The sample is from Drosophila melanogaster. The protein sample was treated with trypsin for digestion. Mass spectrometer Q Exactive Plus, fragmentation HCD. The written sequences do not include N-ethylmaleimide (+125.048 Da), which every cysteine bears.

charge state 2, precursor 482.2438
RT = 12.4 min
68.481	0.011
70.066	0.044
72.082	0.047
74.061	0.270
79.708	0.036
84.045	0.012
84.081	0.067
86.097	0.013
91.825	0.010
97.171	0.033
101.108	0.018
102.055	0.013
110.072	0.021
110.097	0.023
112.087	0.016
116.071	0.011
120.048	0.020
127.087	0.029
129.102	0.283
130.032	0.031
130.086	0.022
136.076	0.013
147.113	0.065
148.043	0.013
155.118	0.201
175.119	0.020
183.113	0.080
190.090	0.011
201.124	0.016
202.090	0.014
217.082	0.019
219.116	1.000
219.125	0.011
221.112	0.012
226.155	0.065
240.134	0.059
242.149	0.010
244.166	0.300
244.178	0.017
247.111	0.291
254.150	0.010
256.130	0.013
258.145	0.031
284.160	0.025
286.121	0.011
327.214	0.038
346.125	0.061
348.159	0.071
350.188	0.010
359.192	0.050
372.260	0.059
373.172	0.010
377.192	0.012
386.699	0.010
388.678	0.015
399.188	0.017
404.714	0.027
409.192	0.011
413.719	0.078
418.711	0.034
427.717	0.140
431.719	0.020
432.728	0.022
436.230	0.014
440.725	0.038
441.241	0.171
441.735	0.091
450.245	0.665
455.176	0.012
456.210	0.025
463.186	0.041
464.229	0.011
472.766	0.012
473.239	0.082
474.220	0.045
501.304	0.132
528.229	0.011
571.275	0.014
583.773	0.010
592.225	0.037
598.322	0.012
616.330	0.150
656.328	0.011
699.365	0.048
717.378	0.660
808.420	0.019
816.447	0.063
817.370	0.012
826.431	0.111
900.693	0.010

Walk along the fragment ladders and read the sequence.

Precursor record: m/z 482.2438 | charge 2+ | neutral mass 962.473 Da.

y ions: C-terminus first, starting mass water plus a proton (19.018):
y1 147.113: +128.095 = K
y2 244.166: +97.053 = P
y3 372.260: +128.094 = K
y4 501.304: +129.044 = E
y5 616.330: +115.026 = D
y6 717.378: +101.048 = T
y7 816.447: +99.069 = V
What is left from the last y ion to MH+: 147.03 = M(+15.99)

b series (read from the N-terminus; start 1.007, a proton):
b2 247.111: +246.104 = a gap consistent with M(+15.99) + V
b3 348.159: +101.048 = T
b4 463.186: +115.027 = D
b5 592.225: +129.039 = E
b7 817.370: +225.145 = a gap consistent with K + P
MH+ less water exceeds the last b ion by 128.10, corresponding to K

The peptide M[Oxidation]VTDEKPK is the match, with a theoretical mass of 962.474 Da.

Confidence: very high, 99%
Peak labels: 70.07: immonium P, 72.08: immonium V, 74.06: immonium T, 84.05: immonium E-H2O, 84.08: immonium K-NH3, 101.11: immonium K, 102.06: immonium E, 120.05: a1+, 129.10: y1-H2O+, 130.09: y1-NH3+, 147.11: y1+, 183.11: b2-CH4SO+, 201.12: internal VT, 217.08: internal TD, 219.12: a2+, 226.16: y2-H2O+, 240.13: internal EK-H2O, 242.15: y4-H2O++, 244.17: y2+, 247.11: b2+, 258.15: internal EK, 284.16: b3-CH4SO+, 346.13: internal TDE, 348.16: b3+, 350.19: y6-H2O++, 359.19: y6++, 372.26: y3+, 373.17: internal DEK, 399.19: b4-CH4SO+, 409.19: b7++, 450.25: precursor-CH4SO++, 463.19: b4+, 473.24: precursor-H2O++, 474.22: internal TDEK, 501.30: y4+, 528.23: b5-CH4SO+, 592.23: b5+, 598.32: y5-H2O+, 616.33: y5+, 656.33: b6-CH4SO+, 699.37: y6-H2O+, 717.38: y6+, 816.45: y7+, 817.37: b7+